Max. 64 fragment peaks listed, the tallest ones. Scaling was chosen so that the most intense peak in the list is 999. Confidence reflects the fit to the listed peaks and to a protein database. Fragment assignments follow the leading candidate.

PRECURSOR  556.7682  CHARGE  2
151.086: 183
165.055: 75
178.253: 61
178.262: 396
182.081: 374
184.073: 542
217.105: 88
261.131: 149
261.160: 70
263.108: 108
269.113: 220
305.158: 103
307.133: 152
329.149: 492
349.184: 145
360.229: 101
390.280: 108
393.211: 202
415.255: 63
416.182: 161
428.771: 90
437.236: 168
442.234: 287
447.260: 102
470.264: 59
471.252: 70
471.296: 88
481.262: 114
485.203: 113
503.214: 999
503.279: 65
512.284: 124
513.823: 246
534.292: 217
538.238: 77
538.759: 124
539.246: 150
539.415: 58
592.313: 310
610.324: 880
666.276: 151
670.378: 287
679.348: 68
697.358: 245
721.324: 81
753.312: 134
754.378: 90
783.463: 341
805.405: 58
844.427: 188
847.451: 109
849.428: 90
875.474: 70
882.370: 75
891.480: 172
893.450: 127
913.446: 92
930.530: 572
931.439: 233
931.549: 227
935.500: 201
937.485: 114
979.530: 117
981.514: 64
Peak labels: 182.081 -> y1 +Y, 269.113 -> y2 +S, 416.182 -> y3 +F, 503.214 -> y4 +S, 666.276 -> y5 +Y, 753.312 -> y6 +S, 360.229 -> b3 +VLF, 447.260 -> b4 +S, 610.324 -> b5 +Y, 697.358 -> b6 +S, 844.427 -> b7 +F, 485.203 -> y4-18, 882.370 -> y7-18, 592.313 -> b5-18, 679.348 -> b6-18, 913.446 -> b8-18
What it could be:
#1 VLFSYSFSY, probability 99%
Modifications: none
Calculated monoisotopic mass: 1111.5226 Da
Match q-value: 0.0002
Organism: Homo sapiens

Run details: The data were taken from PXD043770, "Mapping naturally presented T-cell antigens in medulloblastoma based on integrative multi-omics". The analysed material came from Homo sapiens. Recorded for this sample: material: brain tumor tissue; clinical group: medulloblastoma; extract: HLA class I immunoprecipitation (W6/32). Peptides analyzed as is, no protease digest. Instrument: Orbitrap Fusion Lumos, CID.